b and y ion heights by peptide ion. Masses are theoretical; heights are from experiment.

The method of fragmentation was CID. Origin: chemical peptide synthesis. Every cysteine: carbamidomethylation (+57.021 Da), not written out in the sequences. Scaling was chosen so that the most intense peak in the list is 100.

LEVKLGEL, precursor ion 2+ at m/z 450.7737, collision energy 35
243.134:48 <b2>
342.202:5 <b3>
385.226:4 <b7++>
431.250:3 <y4>
559.345:13 <y5>
583.381:2 <b5>
640.403:2 <b6>
658.413:100 <y6>
769.445:10 <b7>
787.456:7 <y7>

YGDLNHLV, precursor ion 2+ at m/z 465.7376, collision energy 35
221.092:40 <b2>
231.170:10 <y2>
336.119:66 <b3>
350.656:14 <b6++>
355.695:2 <y6++>
368.229:22 <y3>
384.206:11 <y7++>
407.198:77 <b7++>
449.203:20 <b4>
482.272:55 <y4>
563.246:5 <b5>
595.356:48 <y5>
700.305:36 <b6>
710.383:100 <y6>
767.405:86 <y7>
813.389:34 <b7>

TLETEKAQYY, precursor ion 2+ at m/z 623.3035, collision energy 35
182.081:15 <y1>
215.139:35 <b2>
336.671:8 <y5++>
344.182:15 <b3>
345.145:73 <y2>
445.229:12 <b4>
451.716:12 <y7++>
473.203:13 <y3>
516.238:31 <y8++>
532.767:87 <b9++>
544.240:13 <y4>
574.272:21 <b5>
672.335:25 <y5>
702.367:8 <b6>
773.404:12 <b7>
801.378:8 <y6>
901.463:100 <b8>
902.425:94 <y7>
1031.468:81 <y8>
1064.526:46 <b9>

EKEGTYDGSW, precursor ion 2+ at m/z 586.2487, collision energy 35
205.097:100 <y1>
258.145:10 <b2>
292.129:62 <y2>
349.151:19 <y3>
354.664:10 <b6++>
387.187:14 <b3>
412.177:19 <b7++>
440.688:14 <b8++>
444.209:5 <b4>
464.178:67 <y4>
484.204:38 <b9++>
521.727:24 <y9++>
545.257:52 <b5>
627.241:43 <y5>
708.320:29 <b6>
728.289:14 <y6>
785.310:14 <y7>
823.347:29 <b7>
880.368:14 <b8>
914.353:76 <y8>
967.400:76 <b9>

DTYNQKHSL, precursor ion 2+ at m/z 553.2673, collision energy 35
219.134:9 <y2>
356.193:19 <y3>
380.145:3 <b3>
444.204:19 <b7++>
445.230:44 <y7++>
484.288:12 <y4>
487.720:100 <b8++>
494.188:3 <b4>
495.754:88 <y8++>
612.346:9 <y5>
622.247:6 <b5>
726.389:22 <y6>
889.453:12 <y7>

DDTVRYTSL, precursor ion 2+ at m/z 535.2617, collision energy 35
219.134:57 <y2>
231.061:11 <b2>
320.182:9 <y3>
332.109:13 <b3>
420.235:19 <y7++>
426.198:9 <b7++>
431.177:13 <b4>
469.714:46 <b8++>
477.748:4 <y8++>
483.245:20 <y4>
587.278:28 <b5>
639.346:48 <y5>
738.414:20 <y6>
750.342:17 <b6>
839.462:24 <y7>
851.389:100 <b7>
938.421:50 <b8>

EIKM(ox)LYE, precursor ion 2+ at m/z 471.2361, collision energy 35
148.060:100 <y1>
243.134:11 <b2>
311.124:87 <y2>
397.709:16 <b6++>
406.715:8 <y6++>
424.208:5 <y3>
571.243:5 <y4>
631.348:16 <b5>
699.338:39 <y5>
794.412:32 <b6>

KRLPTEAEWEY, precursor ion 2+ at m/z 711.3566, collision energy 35
285.203:2 <b2>
298.698:4 <b5++>
311.124:1 <y2>
398.287:5 <b3>
463.259:2 <b8++>
495.340:2 <b4>
497.203:6 <y3>
556.298:17 <b9++>
596.388:1 <b5>
620.820:100 <b10++>
626.246:2 <y4>
647.309:2 <y10++>
697.283:2 <y5>
725.430:10 <b6>
796.468:11 <b7>
925.510:29 <b8>
1024.426:3 <y8>
1111.589:16 <b9>
1137.510:3 <y9>
1240.632:2 <b10>
1293.611:3 <y10>